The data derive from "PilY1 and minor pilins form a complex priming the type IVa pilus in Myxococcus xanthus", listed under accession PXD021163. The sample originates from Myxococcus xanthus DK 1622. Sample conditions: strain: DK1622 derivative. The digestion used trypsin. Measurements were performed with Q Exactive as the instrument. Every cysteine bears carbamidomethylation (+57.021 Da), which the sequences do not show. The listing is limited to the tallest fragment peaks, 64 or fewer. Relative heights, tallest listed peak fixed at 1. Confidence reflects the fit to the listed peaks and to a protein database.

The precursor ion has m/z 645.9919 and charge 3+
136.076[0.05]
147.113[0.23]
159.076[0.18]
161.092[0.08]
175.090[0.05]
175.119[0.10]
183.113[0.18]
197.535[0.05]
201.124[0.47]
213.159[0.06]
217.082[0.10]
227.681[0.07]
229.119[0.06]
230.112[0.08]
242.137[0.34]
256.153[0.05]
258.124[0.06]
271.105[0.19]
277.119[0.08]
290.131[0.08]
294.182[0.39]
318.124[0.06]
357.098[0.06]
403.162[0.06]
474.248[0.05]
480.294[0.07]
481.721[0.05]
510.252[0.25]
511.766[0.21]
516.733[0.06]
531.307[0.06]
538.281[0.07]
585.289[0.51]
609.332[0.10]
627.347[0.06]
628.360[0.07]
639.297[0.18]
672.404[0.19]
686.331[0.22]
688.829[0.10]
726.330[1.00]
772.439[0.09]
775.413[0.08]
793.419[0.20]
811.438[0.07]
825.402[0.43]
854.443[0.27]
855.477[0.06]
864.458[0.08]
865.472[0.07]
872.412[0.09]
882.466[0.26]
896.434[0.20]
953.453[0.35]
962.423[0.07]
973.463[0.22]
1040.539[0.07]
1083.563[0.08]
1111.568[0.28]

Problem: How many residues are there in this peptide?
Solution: The peptide has 18 residues.

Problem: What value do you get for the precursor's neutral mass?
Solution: Neutral mass = 3 × (m/z − 1.00728) = 1934.954 Da.

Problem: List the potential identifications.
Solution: EVLREPSATGAVSESEFK (confidence 0.99)

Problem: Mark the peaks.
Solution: 726.330 [y6] | 201.124 [a2] | 825.402 [y7] | 294.182 [y2] | 953.453 [y9] | 1111.568 [b11] | 854.443 [y16^2+] | 882.466 [b8] | 510.252 [y4] | 147.113 [y1] | 511.766 [b10-H2O^2+] | 793.419 [b7-H2O] | 896.434 [y8] | 159.076 [SA internal] | 639.297 [y5] | 217.082 [SE internal] | 609.332 [b5-H2O] | 277.119 [EF internal] | 864.458 [b8-H2O] | 230.112 [ATG internal] | 1040.539 [b10] | 480.294 [b4-H2O] | 811.438 [b7] | 627.347 [b5] | 229.119 [b2] | 213.159 [VL internal]

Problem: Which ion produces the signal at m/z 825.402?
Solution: Identity of m/z 825.402: y7 - the last 7 residues (VSESEFK), charge 1+.